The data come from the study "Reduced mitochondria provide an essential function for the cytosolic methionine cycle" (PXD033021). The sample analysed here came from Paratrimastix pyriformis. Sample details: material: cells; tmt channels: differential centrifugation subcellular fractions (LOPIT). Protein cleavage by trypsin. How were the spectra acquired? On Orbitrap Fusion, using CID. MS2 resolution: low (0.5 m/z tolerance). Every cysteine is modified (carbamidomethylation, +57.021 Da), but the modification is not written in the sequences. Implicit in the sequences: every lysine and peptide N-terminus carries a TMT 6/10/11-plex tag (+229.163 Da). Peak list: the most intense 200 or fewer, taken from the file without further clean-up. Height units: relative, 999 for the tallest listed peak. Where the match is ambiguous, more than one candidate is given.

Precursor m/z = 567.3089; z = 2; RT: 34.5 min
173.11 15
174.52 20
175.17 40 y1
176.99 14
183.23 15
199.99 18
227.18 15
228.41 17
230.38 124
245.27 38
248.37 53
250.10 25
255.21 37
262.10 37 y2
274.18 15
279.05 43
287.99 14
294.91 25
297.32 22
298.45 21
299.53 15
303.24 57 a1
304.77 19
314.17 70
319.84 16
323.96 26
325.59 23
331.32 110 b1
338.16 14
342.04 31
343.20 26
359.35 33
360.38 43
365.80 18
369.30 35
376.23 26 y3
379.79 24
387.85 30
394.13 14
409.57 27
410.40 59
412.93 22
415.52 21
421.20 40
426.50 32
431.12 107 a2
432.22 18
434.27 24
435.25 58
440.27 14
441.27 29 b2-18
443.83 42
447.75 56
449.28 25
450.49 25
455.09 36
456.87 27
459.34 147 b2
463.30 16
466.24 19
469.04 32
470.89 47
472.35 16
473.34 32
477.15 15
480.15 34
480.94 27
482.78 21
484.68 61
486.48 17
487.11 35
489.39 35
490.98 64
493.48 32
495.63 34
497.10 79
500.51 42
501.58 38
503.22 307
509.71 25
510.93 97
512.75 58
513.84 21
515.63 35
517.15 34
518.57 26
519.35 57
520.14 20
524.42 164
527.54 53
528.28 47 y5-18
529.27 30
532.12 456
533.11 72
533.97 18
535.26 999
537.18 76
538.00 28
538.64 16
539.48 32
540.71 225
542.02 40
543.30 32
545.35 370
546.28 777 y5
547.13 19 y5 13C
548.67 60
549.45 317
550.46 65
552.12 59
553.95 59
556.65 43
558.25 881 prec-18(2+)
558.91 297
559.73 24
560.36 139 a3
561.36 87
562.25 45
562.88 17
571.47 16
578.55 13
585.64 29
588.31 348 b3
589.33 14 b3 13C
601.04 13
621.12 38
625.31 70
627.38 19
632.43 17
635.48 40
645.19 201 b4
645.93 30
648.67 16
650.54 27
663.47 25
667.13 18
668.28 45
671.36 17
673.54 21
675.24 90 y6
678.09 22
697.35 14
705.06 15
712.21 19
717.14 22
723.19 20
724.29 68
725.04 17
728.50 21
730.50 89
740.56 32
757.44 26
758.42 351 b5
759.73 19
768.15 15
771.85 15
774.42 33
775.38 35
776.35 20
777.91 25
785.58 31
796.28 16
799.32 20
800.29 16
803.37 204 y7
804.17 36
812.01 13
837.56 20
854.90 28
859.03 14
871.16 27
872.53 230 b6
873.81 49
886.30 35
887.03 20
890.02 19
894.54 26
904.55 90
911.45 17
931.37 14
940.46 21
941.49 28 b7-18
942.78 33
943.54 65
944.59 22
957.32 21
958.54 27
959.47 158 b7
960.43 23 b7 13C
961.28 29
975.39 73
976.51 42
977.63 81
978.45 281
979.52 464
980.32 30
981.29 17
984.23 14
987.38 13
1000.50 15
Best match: TQEGINSR [near certain]
Modified residues: only the fixed ones; Calculated mass: 1132.6039 Da; Share of listed intensity explained: 30%; Neutral mass: 1132.603 Da